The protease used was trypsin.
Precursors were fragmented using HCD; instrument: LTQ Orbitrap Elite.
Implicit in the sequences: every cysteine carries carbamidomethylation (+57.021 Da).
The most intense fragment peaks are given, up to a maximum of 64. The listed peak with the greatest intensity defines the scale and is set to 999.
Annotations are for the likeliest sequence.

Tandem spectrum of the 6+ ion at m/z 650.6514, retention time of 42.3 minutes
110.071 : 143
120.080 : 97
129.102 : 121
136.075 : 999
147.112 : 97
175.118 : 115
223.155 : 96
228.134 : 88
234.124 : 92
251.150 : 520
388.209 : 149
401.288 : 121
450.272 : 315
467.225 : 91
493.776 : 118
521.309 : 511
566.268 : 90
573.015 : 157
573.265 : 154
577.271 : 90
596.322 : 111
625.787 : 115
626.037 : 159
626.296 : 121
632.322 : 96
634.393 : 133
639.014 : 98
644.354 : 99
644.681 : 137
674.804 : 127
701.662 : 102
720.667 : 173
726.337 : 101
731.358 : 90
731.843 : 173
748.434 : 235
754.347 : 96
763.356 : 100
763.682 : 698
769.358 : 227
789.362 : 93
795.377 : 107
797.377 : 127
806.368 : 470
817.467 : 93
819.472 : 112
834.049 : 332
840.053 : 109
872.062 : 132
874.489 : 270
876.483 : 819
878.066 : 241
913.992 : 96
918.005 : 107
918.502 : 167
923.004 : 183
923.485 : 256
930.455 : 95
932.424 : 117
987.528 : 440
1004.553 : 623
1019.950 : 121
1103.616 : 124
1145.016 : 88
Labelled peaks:
147.11 → y1 +K
450.27 → y4 +GFV
521.31 → y5 +A
634.39 → y6 +I
748.43 → y7 +N
819.47 → y8 +A
876.48 → y9 +G
1004.55 → y10 +Q
1103.62 → y11 +V
251.15 → b2 +LH
388.21 → b3 +H
632.32 → b10(2+)
930.46 → b15(2+)
701.66 → b18(3+) +GGE
720.67 → b19(3+) +G
1145.02 → b20(2+) +E
763.68 → b20(3+)
806.37 → b21(3+) +Q
840.05 → b22(3+) +T
878.07 → b23(3+) +N
932.42 → b24(3+) +Y
129.10 → y1-H2O
987.53 → y10-NH3
223.16 → a2
228.13 → internal-VQ
110.07 → H immonium
120.08 → F immonium
136.08 → Y immonium
Interpretation: LHHIM(+15.99)LDIHHACVEHGGEGEQTNYVQGANIAGFVK via the M+1 peak
Match confidence: highly likely
Also possible: LHHIM(+15.99)LDIHHACVEHGGEGEQTN(+0.98)YVQGANIAGFVK (less likely)
A deamidated peptide is hard to tell from a heavier isotope of the unmodified one.
Calculated monoisotopic mass: 3896.8475 Da; Intensity explained: 62%; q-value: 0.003; Measured neutral mass: 3897.865 Da (M+1 peak)